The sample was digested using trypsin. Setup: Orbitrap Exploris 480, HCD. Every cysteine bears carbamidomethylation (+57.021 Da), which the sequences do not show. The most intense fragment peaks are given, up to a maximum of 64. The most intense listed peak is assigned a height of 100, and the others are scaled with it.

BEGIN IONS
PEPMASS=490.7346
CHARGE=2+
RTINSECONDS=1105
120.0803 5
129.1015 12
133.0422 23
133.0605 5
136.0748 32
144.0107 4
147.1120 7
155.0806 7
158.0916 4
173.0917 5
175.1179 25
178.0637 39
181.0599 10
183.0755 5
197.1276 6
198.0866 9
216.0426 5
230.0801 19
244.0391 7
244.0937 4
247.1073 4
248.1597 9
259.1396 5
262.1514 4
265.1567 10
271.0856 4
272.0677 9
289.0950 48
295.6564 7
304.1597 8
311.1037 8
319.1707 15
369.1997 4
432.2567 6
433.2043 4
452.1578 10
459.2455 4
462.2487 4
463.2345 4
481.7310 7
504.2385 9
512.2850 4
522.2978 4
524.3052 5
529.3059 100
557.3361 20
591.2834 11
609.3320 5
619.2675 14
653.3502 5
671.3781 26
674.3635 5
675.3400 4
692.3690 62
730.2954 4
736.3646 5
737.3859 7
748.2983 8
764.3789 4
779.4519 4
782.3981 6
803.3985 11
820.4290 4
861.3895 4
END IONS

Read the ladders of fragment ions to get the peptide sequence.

Precursor neutral mass is 979.455 Da (m/z 490.7346, charge state 2+).

Reading from the C-terminal end, the y series starts at water plus a proton (19.018):
y1 175.1179: +156.1001 = R
y2 262.1514: +87.0335 = S
y3 319.1707: +57.0193 = G
y4 432.2567: +113.0860 = L/I
y5 529.3059: +97.0492 = P
y6 692.3690: +163.0631 = Y
y7 820.4290: +128.0600 = Q
MH+ exceeds the last y ion by 160.03, corresponding to C(+57.02)

b ladder (N-terminus first), start = proton (1.007):
b2 289.0950: +288.0877 = possibly C(+57.02) + Q
b3 452.1578: +163.0628 = Y

CQYPIGSR is the matched peptide, and its calculated mass is 979.455 Da. The steps do not tell L from I, so the letters chosen there are not shown by the ladders.

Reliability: almost certain
Peak assignments:
175.1179: y1 +R
262.1514: y2 +S
319.1707: y3 +G
432.2567: y4 +I
529.3059: y5 +P
265.1567: y5²⁺
692.3690: y6 +Y
820.4290: y7 +Q
289.0950: b2 +CQ
452.1578: b3 +Y
158.0916: y1-NH3
512.2850: y5-NH3
674.3635: y6-H2O
675.3400: y6-NH3
803.3985: y7-NH3
271.0856: b2-H2O
272.0677: b2-NH3
133.0422: a1
481.7310: precursor-H2O²⁺
136.0748: Imm-Y